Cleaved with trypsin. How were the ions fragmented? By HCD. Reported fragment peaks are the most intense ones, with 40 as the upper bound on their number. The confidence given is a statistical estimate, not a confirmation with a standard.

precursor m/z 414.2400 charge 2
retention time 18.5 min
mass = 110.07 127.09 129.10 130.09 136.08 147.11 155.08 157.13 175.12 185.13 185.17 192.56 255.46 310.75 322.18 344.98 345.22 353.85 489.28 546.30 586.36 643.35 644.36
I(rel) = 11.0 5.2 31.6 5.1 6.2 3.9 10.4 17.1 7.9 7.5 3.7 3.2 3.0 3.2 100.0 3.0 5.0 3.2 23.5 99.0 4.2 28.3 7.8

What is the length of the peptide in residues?
Residue count: 9.

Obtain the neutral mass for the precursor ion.
A neutral mass of 826.465 Da follows from (m/z − 1.00728) × 2.

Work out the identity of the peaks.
[(175.12, "y1+ +R"), (345.22, "y3+ +IG"), (489.28, "y5+ +GS"), (546.30, "y6+ +G"), (643.35, "y7+ +P"), (322.18, "y7++"), (185.13, "b2+ +LA"), (157.13, "a2+"), (127.09, "internal-PG-CO"), (155.08, "internal-PG")]

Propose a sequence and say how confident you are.
1. LAPGGSIGR [near certain]

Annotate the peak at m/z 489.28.
You are looking at y5+ at m/z 489.28, which corresponds to the last 5 residues (GSIGR), charge 1+.

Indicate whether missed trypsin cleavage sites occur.
None.